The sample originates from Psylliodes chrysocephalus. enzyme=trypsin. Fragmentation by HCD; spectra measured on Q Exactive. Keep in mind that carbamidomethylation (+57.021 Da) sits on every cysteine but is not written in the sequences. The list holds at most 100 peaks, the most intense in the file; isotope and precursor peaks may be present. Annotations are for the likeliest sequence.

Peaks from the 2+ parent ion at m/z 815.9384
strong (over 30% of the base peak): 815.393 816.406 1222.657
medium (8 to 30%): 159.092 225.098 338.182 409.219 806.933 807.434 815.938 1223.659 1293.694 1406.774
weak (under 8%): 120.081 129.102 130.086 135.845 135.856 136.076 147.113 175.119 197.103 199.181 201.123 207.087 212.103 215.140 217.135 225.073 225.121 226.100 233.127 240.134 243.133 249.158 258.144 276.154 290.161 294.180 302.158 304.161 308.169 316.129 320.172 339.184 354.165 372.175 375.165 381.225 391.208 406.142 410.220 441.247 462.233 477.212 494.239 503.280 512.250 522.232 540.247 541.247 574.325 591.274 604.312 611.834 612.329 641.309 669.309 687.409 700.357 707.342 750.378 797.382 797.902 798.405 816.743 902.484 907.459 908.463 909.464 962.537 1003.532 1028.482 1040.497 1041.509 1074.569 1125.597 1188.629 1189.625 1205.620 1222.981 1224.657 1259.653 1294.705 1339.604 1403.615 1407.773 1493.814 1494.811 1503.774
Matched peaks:
y1 +R	175.119
y5	574.325
y6 +L	687.409
y8 +FQ	962.537
y9 +Y	1125.597
y10 +P	1222.657
y10(2+)	611.834
y11 +A	1293.694
y12 +L	1406.774
y13 +S	1493.814
b2 +HS	225.098
b3 +L	338.182
b4 +A	409.219
y10-NH3	1205.620
b2-H2O	207.087
b3-H2O	320.172
b4-H2O	391.208
b7-H2O	798.405
a2	197.103
a4	381.225
precursor-H2O(2+)	806.933
precursor(2+)	815.938
internal SL	201.123
internal LT	215.140
internal PYFQLT	750.378
Imm-F	120.081
Imm-Y	136.076
b2 isotope	226.100
b3 isotope	339.184
b4 isotope	410.220
y10(2+) isotope	612.329
precursor-H2O(2+) isotope	807.434
y10 isotope	1223.659
y10 2nd isotope	1224.657
y11 isotope	1294.705
y12 isotope	1407.773
y13 isotope	1494.811
Proposed peptides:
1. HSLAPYFQLTQAVR: secure
Chemical formula: C75H115N21O20
Monoisotopic mass: 1629.8627 Da
Precursor error: -0.3 ppm
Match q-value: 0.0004
Measured neutral mass: 1629.862 Da
Order taken from the database: F7-Q8, T10-V13